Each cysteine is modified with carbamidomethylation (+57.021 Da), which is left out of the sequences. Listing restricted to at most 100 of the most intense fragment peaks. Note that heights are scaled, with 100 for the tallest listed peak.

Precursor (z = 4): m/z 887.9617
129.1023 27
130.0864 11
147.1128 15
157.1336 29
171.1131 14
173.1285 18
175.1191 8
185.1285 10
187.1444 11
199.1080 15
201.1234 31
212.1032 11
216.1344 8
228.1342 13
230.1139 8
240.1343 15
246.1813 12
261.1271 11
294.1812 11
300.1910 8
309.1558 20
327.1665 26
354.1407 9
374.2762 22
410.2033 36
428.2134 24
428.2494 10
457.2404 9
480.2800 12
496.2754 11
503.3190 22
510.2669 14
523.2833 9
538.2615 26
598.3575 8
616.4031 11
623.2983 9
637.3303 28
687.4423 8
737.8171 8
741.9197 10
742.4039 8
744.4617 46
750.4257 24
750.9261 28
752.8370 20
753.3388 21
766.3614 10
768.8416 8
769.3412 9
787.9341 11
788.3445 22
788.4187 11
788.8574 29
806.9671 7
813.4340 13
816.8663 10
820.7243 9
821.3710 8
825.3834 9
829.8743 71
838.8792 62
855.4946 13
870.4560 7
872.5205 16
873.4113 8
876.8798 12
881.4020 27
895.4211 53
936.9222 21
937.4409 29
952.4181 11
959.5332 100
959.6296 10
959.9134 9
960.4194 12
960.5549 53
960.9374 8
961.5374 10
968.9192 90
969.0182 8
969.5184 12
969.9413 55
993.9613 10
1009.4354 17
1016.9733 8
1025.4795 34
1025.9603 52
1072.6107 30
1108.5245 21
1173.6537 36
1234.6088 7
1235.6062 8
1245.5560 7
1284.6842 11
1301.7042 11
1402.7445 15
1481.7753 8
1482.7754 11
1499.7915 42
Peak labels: 147.1128 = y1 | 246.1813 = y2 | 374.2762 = y3 | 503.3190 = y4 | 616.4031 = y5 | 687.4423 = y6 | 744.4617 = y7 | 872.5205 = y8 | 480.2800 = y9 2+ | 750.4257 = y14 2+ | 806.9671 = y15 2+ | 185.1285 = b2 | 538.2615 = b5 | 637.3303 = b6 | 881.4020 = b8 | 1108.5245 = b11 | 623.2983 = b12 2+ | 752.8370 = b15 2+ | 838.8792 = b17 2+ | 895.4211 = b18 2+ | 1025.4795 = b20 2+ | 129.1023 = y1-H2O | 130.0864 = y1-NH3 | 300.1910 = y5-NH3 2+ | 855.4946 = y8-NH3 | 428.2494 = y8-NH3 2+ | 829.8743 = b17-H2O 2+ | 157.1336 = a2 | 510.2669 = a5 | 171.1131 = int PT-CO | 173.1285 = int IS-CO | 199.1080 = int PT | 201.1234 = int IS | 212.1032 = int TQ-H2O | 228.1342 = int AGV | 230.1139 = int TQ | 261.1271 = int LM(+15.99) | 309.1558 = int PTQ-H2O | 327.1665 = int PTQ | 354.1407 = int SEH | 428.2134 = int PTQT | 750.9261 = y14 2+ isotope | 753.3388 = b15 2+ isotope
Top hit: AISEHVEDAGVHSGDATLM(+15.99)LPTQTISQGAIEKVK
Confidence: 99%
PTMs: oxidation on M19
Calculated mass: 3547.7828 Da
Backbone bonds with an ion: 20 of 33
Residues whose order the peaks leave open: A1-I2, S3-H5, E7-D8, A9-V11, S13-D15, A16-T17, P21-I25

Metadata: Derived from Homo sapiens. The sample: clinical group: histologically normal; time: fetal; material: liver; extract: basic reversed-phase peptide fractionation; method: basic reversed-phase fractionation, LTQ Orbitrap Elite; fraction: 17. Dissociation method: HCD.